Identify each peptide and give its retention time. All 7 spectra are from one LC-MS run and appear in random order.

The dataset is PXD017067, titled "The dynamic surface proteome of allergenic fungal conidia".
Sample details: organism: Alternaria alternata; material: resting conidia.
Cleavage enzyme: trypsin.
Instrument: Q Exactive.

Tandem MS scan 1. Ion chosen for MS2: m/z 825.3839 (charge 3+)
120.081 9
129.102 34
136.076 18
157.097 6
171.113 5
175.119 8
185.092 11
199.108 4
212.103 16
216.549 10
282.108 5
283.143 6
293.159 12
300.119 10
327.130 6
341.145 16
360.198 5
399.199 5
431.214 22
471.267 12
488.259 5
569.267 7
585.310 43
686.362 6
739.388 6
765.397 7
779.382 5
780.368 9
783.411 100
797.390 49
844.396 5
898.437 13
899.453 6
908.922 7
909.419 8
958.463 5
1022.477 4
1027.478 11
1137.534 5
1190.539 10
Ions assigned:
  175.119 y1 +R
  360.198 y4 +AGG
  488.259 y6 +GA
  585.310 y7 +P
  293.159 y7(2+)
  686.362 y8 +T
  783.411 y9 +P
  898.437 y10 +D
  1027.478 y11 +E
  1190.539 y12 +Y
  471.267 b4
  797.390 b7 +PND
  399.199 b7(2+)
  1137.534 b10 +PNE
  569.267 b10(2+)
  765.397 y9-H2O
  779.382 b7-H2O
  780.368 b7-NH3
  171.113 PT-CO internal
  199.108 PT internal
  212.103 PN internal
  327.130 DPN internal
  341.145 PNE internal
  120.081 immonium F
  136.076 immonium Y
Hits:
* AKRDPNDPNEFYEDPTPGAAGGR - firm, 99%
Eluted at 20.4 min

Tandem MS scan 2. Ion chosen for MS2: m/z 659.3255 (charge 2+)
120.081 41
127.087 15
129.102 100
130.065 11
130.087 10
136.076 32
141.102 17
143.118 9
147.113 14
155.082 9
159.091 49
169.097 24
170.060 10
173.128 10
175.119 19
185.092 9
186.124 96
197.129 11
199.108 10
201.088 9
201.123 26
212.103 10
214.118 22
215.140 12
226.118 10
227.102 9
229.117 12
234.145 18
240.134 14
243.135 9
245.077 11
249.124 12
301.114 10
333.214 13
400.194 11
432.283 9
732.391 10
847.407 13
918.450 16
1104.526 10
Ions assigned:
  147.113 y1 +K
  234.145 y2 +S
  333.214 y3 +V
  432.283 y4 +V
  732.391 y7 +NAD
  847.407 y8 +D
  918.450 y9 +A
  1104.526 y10 +W
  214.118 b2 +NV
  400.194 b3 +W
  129.102 y1-H2O
  130.087 y1-NH3
  186.124 a2
  301.114 ADN internal
  159.091 immonium W
Hits:
* NVWADNADVVSK - firm, 99%
Eluted at 27.1 min

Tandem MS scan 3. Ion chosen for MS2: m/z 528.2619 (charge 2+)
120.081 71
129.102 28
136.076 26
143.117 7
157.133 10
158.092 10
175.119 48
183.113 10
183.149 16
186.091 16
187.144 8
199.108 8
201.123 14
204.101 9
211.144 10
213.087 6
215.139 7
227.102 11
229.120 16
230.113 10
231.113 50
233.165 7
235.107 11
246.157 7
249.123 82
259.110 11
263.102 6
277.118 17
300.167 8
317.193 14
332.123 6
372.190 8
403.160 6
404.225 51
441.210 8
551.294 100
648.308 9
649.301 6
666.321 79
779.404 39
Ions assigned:
  175.119 y1 +R
  246.157 y2 +A
  317.193 y3 +A
  404.225 y4 +S
  551.294 y5 +F
  666.321 y6 +D
  779.404 y7 +L
  277.118 b2 +EF
  158.092 y1-NH3
  300.167 y3-NH3
  648.308 y6-H2O
  259.110 b2-H2O
  372.190 b3-H2O
  249.123 a2
  201.123 LD-CO internal
  229.120 LD internal
  230.113 SAA internal
  235.107 FS internal
  263.102 DF internal
  120.081 immonium F
Hits:
* EFLDFSAAR - firm, 99%
Eluted at 37.9 min

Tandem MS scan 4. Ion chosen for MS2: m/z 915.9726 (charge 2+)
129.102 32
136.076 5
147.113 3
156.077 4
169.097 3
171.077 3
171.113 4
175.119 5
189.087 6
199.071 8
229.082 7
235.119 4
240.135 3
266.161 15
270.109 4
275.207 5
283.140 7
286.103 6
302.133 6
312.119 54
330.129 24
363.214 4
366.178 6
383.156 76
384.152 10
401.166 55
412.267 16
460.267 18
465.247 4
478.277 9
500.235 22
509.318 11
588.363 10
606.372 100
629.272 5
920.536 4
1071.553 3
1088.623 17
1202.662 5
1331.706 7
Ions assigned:
  147.113 y1 +K
  275.207 y2 +K
  412.267 y3 +H
  509.318 y4 +P
  606.372 y5 +P
  920.536 y8 +NTV
  1088.623 y10 +PA
  1202.662 y11 +N
  1331.706 y12 +E
  229.082 b2 +[Acetyl]-AD
  330.129 b3 +T
  401.166 b4 +A
  500.235 b5 +V
  629.272 b6 +E
  129.102 y1-H2O
  312.119 b3-H2O
  383.156 b4-H2O
  302.133 a3
  169.097 PA internal
  171.113 AV internal
  235.119 PH internal
  266.161 HK internal
  283.140 NPA internal
  363.214 PHK internal
  460.267 PPHK internal
Hits:
* [Acetyl]-ADTAVENPANTVPPHKK - firm, 99%
Eluted at 19.2 min

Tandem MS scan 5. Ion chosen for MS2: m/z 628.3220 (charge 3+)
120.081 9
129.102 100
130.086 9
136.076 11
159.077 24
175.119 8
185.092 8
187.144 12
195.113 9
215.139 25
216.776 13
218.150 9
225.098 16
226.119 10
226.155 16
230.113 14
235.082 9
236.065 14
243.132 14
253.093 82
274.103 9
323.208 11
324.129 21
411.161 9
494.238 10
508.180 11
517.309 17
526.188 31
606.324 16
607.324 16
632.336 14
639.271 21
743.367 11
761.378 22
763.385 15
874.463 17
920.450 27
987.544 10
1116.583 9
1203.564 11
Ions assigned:
  218.150 y2 +AK
  517.309 y5 +GNK
  632.336 y6 +D
  761.378 y7 +E
  874.463 y8 +I
  987.544 y9 +L
  1116.583 y10 +E
  253.093 b2 +DH
  324.129 b3 +A
  411.161 b4 +S
  526.188 b5 +D
  639.271 b6 +I
  129.102 y1-H2O
  130.086 y1-NH3
  743.367 y7-H2O
  235.082 b2-H2O
  508.180 b5-H2O
  225.098 a2
  159.077 AS internal
  215.139 EL-CO internal
  243.132 EL internal
  274.103 ASD internal
Hits:
* DHASDIKELIEDGNKAK - firm, 99%
Eluted at 24.7 min

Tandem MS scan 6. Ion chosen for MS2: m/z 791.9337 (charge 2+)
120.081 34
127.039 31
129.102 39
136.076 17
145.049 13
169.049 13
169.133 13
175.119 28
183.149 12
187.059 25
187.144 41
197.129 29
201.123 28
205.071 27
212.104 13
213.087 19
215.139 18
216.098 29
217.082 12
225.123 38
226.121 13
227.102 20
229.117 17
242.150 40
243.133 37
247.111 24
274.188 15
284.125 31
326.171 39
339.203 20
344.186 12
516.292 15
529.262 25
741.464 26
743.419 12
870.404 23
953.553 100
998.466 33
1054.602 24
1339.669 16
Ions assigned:
  175.119 y1 +R
  516.292 y5
  743.419 y7 +QV
  953.553 y9 +PL
  1054.602 y10 +T
  243.133 b2 +[Acetyl]-SL
  344.186 b3 +T
  529.262 b5 +NA
  225.123 b2-H2O
  326.171 b3-H2O
  215.139 a2
  339.203 PLQ internal
Hits:
* [Acetyl]-SLTNATPLQVAQAAR - firm, 99%
Eluted at 43.7 min

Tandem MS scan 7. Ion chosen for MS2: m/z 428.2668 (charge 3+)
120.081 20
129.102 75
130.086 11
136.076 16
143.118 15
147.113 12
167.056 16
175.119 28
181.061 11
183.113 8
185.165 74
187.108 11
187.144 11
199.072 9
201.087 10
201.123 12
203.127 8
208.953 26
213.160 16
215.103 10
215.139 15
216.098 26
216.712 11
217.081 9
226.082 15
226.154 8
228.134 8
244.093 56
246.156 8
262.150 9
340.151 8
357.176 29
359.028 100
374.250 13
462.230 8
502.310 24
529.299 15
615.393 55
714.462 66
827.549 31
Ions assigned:
  175.119 y1 +R
  246.156 y2 +A
  374.250 y3 +K
  502.310 y4 +Q
  615.393 y5 +L
  714.462 y6 +V
  827.549 y7 +I
  213.160 b2 +VI
  185.165 a2
  357.176 INE internal
Hits:
* VINEIVLQKAR - firm, 99%
Eluted at 22.1 min